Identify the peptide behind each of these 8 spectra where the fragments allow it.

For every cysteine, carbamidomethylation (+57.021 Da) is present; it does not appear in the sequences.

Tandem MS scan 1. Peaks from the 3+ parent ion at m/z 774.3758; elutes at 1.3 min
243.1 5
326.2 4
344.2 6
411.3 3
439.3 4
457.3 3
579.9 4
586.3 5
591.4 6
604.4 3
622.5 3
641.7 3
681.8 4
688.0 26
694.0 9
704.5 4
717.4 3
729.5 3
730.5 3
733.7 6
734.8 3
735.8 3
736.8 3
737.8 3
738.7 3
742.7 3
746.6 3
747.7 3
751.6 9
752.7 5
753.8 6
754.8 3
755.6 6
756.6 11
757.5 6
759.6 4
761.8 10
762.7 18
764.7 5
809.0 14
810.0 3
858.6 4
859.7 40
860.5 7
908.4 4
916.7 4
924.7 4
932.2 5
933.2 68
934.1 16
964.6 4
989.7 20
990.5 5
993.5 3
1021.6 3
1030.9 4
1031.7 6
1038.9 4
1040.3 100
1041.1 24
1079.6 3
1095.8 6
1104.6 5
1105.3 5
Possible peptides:
1) IETLFTN(+0.98)DLDHGPYISETVR (90%)
Theoretical neutral mass: 2320.1223 Da | Precursor mass error: -7.2 ppm | Share of listed intensity explained: 54%
Peak annotations:
243.1 5 b2
326.2 4 b3-H2O
344.2 6 b3
411.3 3 unknown
439.3 4 unknown
457.3 3 b4
579.9 4 y10²⁺
586.3 5 b5-H2O
591.4 6 y5
604.4 3 b5
622.5 3 unknown
641.7 3 unknown
681.8 4 unknown
688.0 26 unknown
694.0 9 y12²⁺ or y18³⁺
704.5 4 y6
717.4 3 unknown
729.5 3 unknown
730.5 3 unknown
733.7 6 unknown
734.8 3 unknown
735.8 3 unknown
736.8 3 unknown
737.8 3 unknown
738.7 3 unknown
742.7 3 unknown
746.6 3 unknown
747.7 3 unknown
751.6 9 y13²⁺
752.7 5 unknown
753.8 6 unknown
754.8 3 unknown
755.6 6 unknown
756.6 11 unknown
757.5 6 unknown
759.6 4 unknown
761.8 10 unknown
762.7 18 unknown
764.7 5 unknown
809.0 14 y14²⁺
810.0 3 unknown
858.6 4 unknown
859.7 40 y15²⁺
860.5 7 unknown
908.4 4 unknown
916.7 4 unknown
924.7 4 unknown
932.2 5 unknown
933.2 68 y16²⁺
934.1 16 unknown
964.6 4 y8
989.7 20 y17²⁺
990.5 5 unknown
993.5 3 unknown
1021.6 3 y9
1030.9 4 unknown
1031.7 6 unknown
1038.9 4 unknown
1040.3 100 y18²⁺
1041.1 24 unknown
1079.6 3 unknown
1095.8 6 unknown
1104.6 5 y19²⁺
1105.3 5 unknown

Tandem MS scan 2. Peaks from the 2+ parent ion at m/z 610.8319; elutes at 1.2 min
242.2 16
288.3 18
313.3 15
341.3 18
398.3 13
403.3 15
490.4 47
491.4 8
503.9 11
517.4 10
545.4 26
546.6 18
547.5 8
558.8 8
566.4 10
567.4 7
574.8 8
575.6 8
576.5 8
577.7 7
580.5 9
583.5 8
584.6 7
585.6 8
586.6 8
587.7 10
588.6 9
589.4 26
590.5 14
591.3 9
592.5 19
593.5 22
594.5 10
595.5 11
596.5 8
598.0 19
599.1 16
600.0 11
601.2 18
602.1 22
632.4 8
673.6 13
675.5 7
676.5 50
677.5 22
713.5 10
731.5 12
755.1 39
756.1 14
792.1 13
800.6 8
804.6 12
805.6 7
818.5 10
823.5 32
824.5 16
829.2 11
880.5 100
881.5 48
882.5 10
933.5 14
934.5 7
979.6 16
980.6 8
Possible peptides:
1) AGLVGFSVSN(+0.98)LR (99%)
Theoretical neutral mass: 1219.6561 Da | Precursor mass error: -5.6 ppm | Share of listed intensity explained: 58%
Peak annotations:
242.2 16 b3
288.3 18 y2
313.3 15 a4
341.3 18 b4
398.3 13 b5
403.3 15 y3
490.4 47 y4
491.4 8 y4 13C
503.9 11 unknown
517.4 10 a6
545.4 26 b6
546.6 18 unknown
547.5 8 unknown
558.8 8 unknown
566.4 10 unknown
567.4 7 unknown
574.8 8 unknown
575.6 8 unknown
576.5 8 unknown
577.7 7 unknown
580.5 9 unknown
583.5 8 unknown
584.6 7 unknown
585.6 8 unknown
586.6 8 unknown
587.7 10 unknown
588.6 9 unknown
589.4 26 y5
590.5 14 unknown
591.3 9 unknown
592.5 19 unknown
593.5 22 unknown
594.5 10 unknown
595.5 11 unknown
596.5 8 unknown
598.0 19 unknown
599.1 16 unknown
600.0 11 unknown
601.2 18 unknown
602.1 22 parent-H2O²⁺
632.4 8 b7
673.6 13 unknown
675.5 7 unknown
676.5 50 y6
677.5 22 y6 13C
713.5 10 b8-H2O
731.5 12 b8
755.1 39 unknown
756.1 14 unknown
792.1 13 unknown
800.6 8 b9-H2O
804.6 12 unknown
805.6 7 unknown
818.5 10 b9
823.5 32 y7
824.5 16 y7 13C
829.2 11 unknown
880.5 100 y8
881.5 48 y8 13C
882.5 10 unknown
933.5 14 b10
934.5 7 b10 13C
979.6 16 y9
980.6 8 y9 13C

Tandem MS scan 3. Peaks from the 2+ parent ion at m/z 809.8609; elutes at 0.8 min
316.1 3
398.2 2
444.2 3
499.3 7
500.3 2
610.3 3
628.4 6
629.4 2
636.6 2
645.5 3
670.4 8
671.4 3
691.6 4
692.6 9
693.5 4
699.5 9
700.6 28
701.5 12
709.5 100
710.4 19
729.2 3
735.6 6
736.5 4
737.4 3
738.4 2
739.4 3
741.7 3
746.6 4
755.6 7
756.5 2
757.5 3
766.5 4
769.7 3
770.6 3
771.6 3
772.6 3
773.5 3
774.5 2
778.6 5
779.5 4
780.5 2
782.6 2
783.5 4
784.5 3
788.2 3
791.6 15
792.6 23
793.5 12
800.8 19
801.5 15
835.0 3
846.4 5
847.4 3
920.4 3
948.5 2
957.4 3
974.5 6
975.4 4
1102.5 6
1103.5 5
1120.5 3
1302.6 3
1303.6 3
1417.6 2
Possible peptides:
1) SNPW(+31.99)QQFAETHNK (90%)
Theoretical neutral mass: 1617.7172 Da | Precursor mass error: -6.1 ppm | Share of listed intensity explained: 43%
Peak annotations:
316.1 3 unknown
398.2 2 y3
444.2 3 unknown
499.3 7 unknown
500.3 2 unknown
610.3 3 y5-H2O
628.4 6 y5
629.4 2 y5 13C
636.6 2 unknown
645.5 3 unknown
670.4 8 unknown
671.4 3 unknown
691.6 4 unknown
692.6 9 unknown
693.5 4 unknown
699.5 9 y6
700.6 28 y11-H2O²⁺
701.5 12 unknown
709.5 100 y11²⁺
710.4 19 unknown
729.2 3 unknown
735.6 6 unknown
736.5 4 unknown
737.4 3 unknown
738.4 2 unknown
739.4 3 unknown
741.7 3 unknown
746.6 4 unknown
755.6 7 unknown
756.5 2 unknown
757.5 3 unknown
766.5 4 y12²⁺
769.7 3 unknown
770.6 3 unknown
771.6 3 unknown
772.6 3 unknown
773.5 3 unknown
774.5 2 unknown
778.6 5 unknown
779.5 4 unknown
780.5 2 unknown
782.6 2 unknown
783.5 4 unknown
784.5 3 unknown
788.2 3 unknown
791.6 15 unknown
792.6 23 unknown
793.5 12 unknown
800.8 19 parent-H2O²⁺
801.5 15 unknown
835.0 3 unknown
846.4 5 y7
847.4 3 y7 13C
920.4 3 b7
948.5 2 unknown
957.4 3 y8-NH3
974.5 6 unknown
975.4 4 unknown
1102.5 6 unknown
1103.5 5 unknown
1120.5 3 b9
1302.6 3 y10-H2O
1303.6 3 unknown
1417.6 2 y11

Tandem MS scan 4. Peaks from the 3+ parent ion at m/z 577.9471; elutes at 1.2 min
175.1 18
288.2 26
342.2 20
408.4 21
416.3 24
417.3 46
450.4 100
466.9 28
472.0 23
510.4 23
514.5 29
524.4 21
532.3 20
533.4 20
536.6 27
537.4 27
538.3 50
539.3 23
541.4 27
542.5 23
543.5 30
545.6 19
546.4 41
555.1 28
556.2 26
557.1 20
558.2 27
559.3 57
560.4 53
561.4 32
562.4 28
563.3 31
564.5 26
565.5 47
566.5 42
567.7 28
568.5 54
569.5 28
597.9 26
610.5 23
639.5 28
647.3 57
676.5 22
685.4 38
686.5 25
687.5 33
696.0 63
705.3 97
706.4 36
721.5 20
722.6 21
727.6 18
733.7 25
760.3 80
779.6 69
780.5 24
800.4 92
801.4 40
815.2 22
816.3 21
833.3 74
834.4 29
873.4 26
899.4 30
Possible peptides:
1) (+42.01)-LGEPVFDVQECQIR (85%)
2) something else (15%)
Theoretical neutral mass: 1730.8298 Da | Precursor mass error: -5.9 ppm | Share of listed intensity explained: 50%
Peak annotations:
175.1 18 y1
288.2 26 y2
342.2 20 b3
408.4 21 unknown
416.3 24 y3
417.3 46 y6²⁺
450.4 100 b8²⁺
466.9 28 y7²⁺
472.0 23 unknown
510.4 23 unknown
514.5 29 b9²⁺
524.4 21 y8²⁺
532.3 20 unknown
533.4 20 unknown
536.6 27 unknown
537.4 27 unknown
538.3 50 b5
539.3 23 b5 13C
541.4 27 unknown
542.5 23 unknown
543.5 30 unknown
545.6 19 unknown
546.4 41 unknown
555.1 28 unknown
556.2 26 unknown
557.1 20 unknown
558.2 27 unknown
559.3 57 unknown
560.4 53 unknown
561.4 32 unknown
562.4 28 unknown
563.3 31 unknown
564.5 26 unknown
565.5 47 unknown
566.5 42 unknown
567.7 28 unknown
568.5 54 unknown
569.5 28 unknown
597.9 26 y9²⁺
610.5 23 unknown
639.5 28 unknown
647.3 57 y10²⁺
676.5 22 unknown
685.4 38 b6
686.5 25 unknown
687.5 33 unknown
696.0 63 y11²⁺
705.3 97 y5
706.4 36 y5 13C
721.5 20 unknown
722.6 21 unknown
727.6 18 unknown
733.7 25 unknown
760.3 80 y12²⁺
779.6 69 b13²⁺
780.5 24 unknown
800.4 92 b7
801.4 40 b7 13C
815.2 22 unknown
816.3 21 unknown
833.3 74 y6
834.4 29 y6 13C
873.4 26 unknown
899.4 30 b8

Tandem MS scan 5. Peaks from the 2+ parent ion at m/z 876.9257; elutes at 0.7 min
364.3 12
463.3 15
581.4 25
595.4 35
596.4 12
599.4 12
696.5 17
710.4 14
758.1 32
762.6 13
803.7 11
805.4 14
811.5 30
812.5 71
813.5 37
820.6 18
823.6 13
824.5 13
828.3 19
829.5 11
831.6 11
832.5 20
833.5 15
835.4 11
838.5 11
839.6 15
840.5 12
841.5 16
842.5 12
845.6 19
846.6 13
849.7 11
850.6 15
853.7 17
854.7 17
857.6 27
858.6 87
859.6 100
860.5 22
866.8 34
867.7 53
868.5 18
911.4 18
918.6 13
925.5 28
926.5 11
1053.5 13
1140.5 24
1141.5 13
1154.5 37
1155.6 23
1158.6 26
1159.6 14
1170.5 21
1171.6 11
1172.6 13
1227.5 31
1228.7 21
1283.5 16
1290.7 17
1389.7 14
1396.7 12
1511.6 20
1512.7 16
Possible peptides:
1) LKDLETQSQDGTFE(+14.02)K (80%)
2) something else (20%)
Peak annotations:
364.3 12 unknown
463.3 15 y8²⁺
581.4 25 b5-H2O
595.4 35 y5
596.4 12 y5 13C
599.4 12 b5
696.5 17 unknown
710.4 14 y6
758.1 32 unknown
762.6 13 unknown
803.7 11 unknown
805.4 14 unknown
811.5 30 b7-NH3 or y14-H2O²⁺
812.5 71 unknown
813.5 37 unknown
820.6 18 y14²⁺
823.6 13 unknown
824.5 13 unknown
828.3 19 b7
829.5 11 b7 13C
831.6 11 unknown
832.5 20 unknown
833.5 15 unknown
835.4 11 unknown
838.5 11 unknown
839.6 15 unknown
840.5 12 unknown
841.5 16 unknown
842.5 12 unknown
845.6 19 unknown
846.6 13 unknown
849.7 11 unknown
850.6 15 unknown
853.7 17 unknown
854.7 17 unknown
857.6 27 unknown
858.6 87 unknown
859.6 100 unknown
860.5 22 unknown
866.8 34 unknown
867.7 53 parent-H2O²⁺
868.5 18 unknown
911.4 18 unknown
918.6 13 unknown
925.5 28 y8
926.5 11 y8 13C
1053.5 13 y9
1140.5 24 b10-H2O
1141.5 13 unknown
1154.5 37 y10
1155.6 23 y10 13C
1158.6 26 b10
1159.6 14 b10 13C
1170.5 21 unknown
1171.6 11 unknown
1172.6 13 unknown
1227.5 31 unknown
1228.7 21 unknown
1283.5 16 y11
1290.7 17 unknown
1389.7 14 unknown
1396.7 12 y12
1511.6 20 y13
1512.7 16 y13 13C

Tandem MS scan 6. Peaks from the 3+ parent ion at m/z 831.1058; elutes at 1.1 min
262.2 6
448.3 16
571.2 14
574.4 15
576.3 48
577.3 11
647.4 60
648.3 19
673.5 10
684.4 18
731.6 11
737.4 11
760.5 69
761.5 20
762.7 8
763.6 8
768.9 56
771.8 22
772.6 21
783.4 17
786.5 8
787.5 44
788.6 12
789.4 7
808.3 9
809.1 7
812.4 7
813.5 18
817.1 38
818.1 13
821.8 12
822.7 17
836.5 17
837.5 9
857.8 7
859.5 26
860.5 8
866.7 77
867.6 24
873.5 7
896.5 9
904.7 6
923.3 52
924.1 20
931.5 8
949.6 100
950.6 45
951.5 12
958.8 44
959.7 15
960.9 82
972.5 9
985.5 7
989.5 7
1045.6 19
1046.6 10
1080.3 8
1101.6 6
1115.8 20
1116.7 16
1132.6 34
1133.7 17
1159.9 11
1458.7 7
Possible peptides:
1) (+26.02)-EGTRPAVVIPTNEELVIAQDASR (65%)
2) something else (35%)
Peak annotations:
262.2 6 y2
448.3 16 y4
571.2 14 unknown
574.4 15 b11²⁺
576.3 48 y5
577.3 11 y5 13C
647.4 60 y6
648.3 19 y6 13C
673.5 10 unknown
684.4 18 unknown
731.6 11 unknown
737.4 11 b7
760.5 69 y7
761.5 20 y7 13C
762.7 8 unknown
763.6 8 unknown
768.9 56 unknown
771.8 22 y14²⁺
772.6 21 unknown
783.4 17 unknown
786.5 8 unknown
787.5 44 unknown
788.6 12 unknown
789.4 7 unknown
808.3 9 unknown
809.1 7 unknown
812.4 7 unknown
813.5 18 unknown
817.1 38 b15²⁺
818.1 13 unknown
821.8 12 unknown
822.7 17 unknown
836.5 17 b8
837.5 9 b8 13C
857.8 7 unknown
859.5 26 y8
860.5 8 y8 13C
866.7 77 b16²⁺
867.6 24 unknown
873.5 7 unknown
896.5 9 unknown
904.7 6 unknown
923.3 52 b17²⁺
924.1 20 unknown
931.5 8 b9-H2O
949.6 100 b9
950.6 45 b9 13C
951.5 12 unknown
958.8 44 b18²⁺
959.7 15 unknown
960.9 82 unknown
972.5 9 y9
985.5 7 unknown
989.5 7 unknown
1045.6 19 unknown
1046.6 10 unknown
1080.3 8 b20²⁺
1101.6 6 y10
1115.8 20 b21²⁺
1116.7 16 unknown
1132.6 34 unknown
1133.7 17 unknown
1159.9 11 unknown
1458.7 7 unknown

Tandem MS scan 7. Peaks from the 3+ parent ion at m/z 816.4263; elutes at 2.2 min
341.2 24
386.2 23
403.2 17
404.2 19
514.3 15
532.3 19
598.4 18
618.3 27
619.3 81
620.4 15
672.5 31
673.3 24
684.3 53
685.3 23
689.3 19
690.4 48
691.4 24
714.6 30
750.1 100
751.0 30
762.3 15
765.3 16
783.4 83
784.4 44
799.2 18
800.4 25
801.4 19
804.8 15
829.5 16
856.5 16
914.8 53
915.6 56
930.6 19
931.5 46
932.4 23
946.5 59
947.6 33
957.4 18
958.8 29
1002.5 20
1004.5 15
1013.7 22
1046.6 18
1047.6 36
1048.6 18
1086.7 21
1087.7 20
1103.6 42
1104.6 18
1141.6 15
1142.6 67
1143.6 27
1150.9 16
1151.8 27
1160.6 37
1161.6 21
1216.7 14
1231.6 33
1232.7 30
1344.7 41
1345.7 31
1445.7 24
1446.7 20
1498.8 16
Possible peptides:
1) GALVDDIVYTIALTAIQASQQQQ(+0.98) (70%)
2) GALVDDIVYTIALTAIQASQQQ(+0.98)Q (20%)
3) GALVDDIVYTIALTAIQASQ(+0.98)QQQ (5%)
4) GALVDDIVYTIALTAIQASQQ(+0.98)QQ (5%)
The peaks do not settle the modification site.
Peak annotations (best match):
341.2 24 b4
386.2 23 y3-H2O
403.2 17 unknown
404.2 19 y3
514.3 15 y4-H2O
532.3 19 y4
598.4 18 unknown
618.3 27 unknown
619.3 81 y5
620.4 15 y5 13C
672.5 31 unknown
673.3 24 unknown
684.3 53 b7
685.3 23 b7 13C
689.3 19 unknown
690.4 48 y6
691.4 24 y6 13C
714.6 30 b14-H2O²⁺
750.1 100 b15-H2O²⁺
751.0 30 unknown
762.3 15 unknown
765.3 16 b8-H2O
783.4 83 b8
784.4 44 b8 13C
799.2 18 unknown
800.4 25 y7-H2O
801.4 19 unknown
804.8 15 unknown
829.5 16 unknown
856.5 16 unknown
914.8 53 b18²⁺
915.6 56 unknown
930.6 19 unknown
931.5 46 y8
932.4 23 y8 13C
946.5 59 b9
947.6 33 b9 13C
957.4 18 unknown
958.8 29 b19²⁺
1002.5 20 y9
1004.5 15 unknown
1013.7 22 b20-H2O²⁺
1046.6 18 unknown
1047.6 36 b10
1048.6 18 b10 13C
1086.7 21 b21²⁺
1087.7 20 unknown
1103.6 42 y10
1104.6 18 y10 13C
1141.6 15 b22-H2O²⁺
1142.6 67 unknown
1143.6 27 unknown
1150.9 16 b22²⁺
1151.8 27 unknown
1160.6 37 b11
1161.6 21 b11 13C
1216.7 14 y11
1231.6 33 b12
1232.7 30 b12 13C
1344.7 41 b13
1345.7 31 b13 13C
1445.7 24 b14
1446.7 20 b14 13C
1498.8 16 b15-H2O

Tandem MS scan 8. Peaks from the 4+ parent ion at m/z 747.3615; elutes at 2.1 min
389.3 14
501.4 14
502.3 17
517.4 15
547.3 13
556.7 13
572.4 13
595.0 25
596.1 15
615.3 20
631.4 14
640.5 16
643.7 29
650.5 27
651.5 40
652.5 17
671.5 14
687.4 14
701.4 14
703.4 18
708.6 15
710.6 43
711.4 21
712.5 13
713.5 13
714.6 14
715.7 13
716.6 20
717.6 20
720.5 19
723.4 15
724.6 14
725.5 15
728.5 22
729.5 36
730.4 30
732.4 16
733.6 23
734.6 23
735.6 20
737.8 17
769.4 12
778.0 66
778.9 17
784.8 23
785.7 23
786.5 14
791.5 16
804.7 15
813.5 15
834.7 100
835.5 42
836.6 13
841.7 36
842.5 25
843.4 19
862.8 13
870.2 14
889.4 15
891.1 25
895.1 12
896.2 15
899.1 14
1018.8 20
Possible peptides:
1) VWTDEESNQTIIAGM(+31.99)GELHLDIIVDR (35%)
2) something else (65%)
Peak annotations:
389.3 14 y3
501.4 14 unknown
502.3 17 y4 or b4
517.4 15 unknown
547.3 13 unknown
556.7 13 unknown
572.4 13 unknown
595.0 25 unknown
596.1 15 unknown
615.3 20 y5
631.4 14 b5
640.5 16 unknown
643.7 29 unknown
650.5 27 unknown
651.5 40 unknown
652.5 17 unknown
671.5 14 unknown
687.4 14 unknown
701.4 14 unknown
703.4 18 unknown
708.6 15 unknown
710.6 43 unknown
711.4 21 unknown
712.5 13 unknown
713.5 13 unknown
714.6 14 unknown
715.7 13 unknown
716.6 20 unknown
717.6 20 unknown
720.5 19 unknown
723.4 15 unknown
724.6 14 unknown
725.5 15 unknown
728.5 22 unknown
729.5 36 unknown
730.4 30 unknown
732.4 16 unknown
733.6 23 unknown
734.6 23 unknown
735.6 20 unknown
737.8 17 unknown
769.4 12 unknown
778.0 66 unknown
778.9 17 unknown
784.8 23 unknown
785.7 23 unknown
786.5 14 unknown
791.5 16 unknown
804.7 15 unknown
813.5 15 unknown
834.7 100 unknown
835.5 42 unknown
836.6 13 unknown
841.7 36 unknown
842.5 25 unknown
843.4 19 unknown
862.8 13 unknown
870.2 14 unknown
889.4 15 unknown
891.1 25 unknown
895.1 12 unknown
896.2 15 unknown
899.1 14 y16²⁺
1018.8 20 unknown

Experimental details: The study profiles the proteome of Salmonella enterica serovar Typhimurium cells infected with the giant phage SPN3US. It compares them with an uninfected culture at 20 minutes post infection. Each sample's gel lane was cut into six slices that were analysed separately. For digestion, trypsin was used. Which instrument? LTQ Orbitrap Velos. Expect fragment mass errors of up to 0.5 m/z.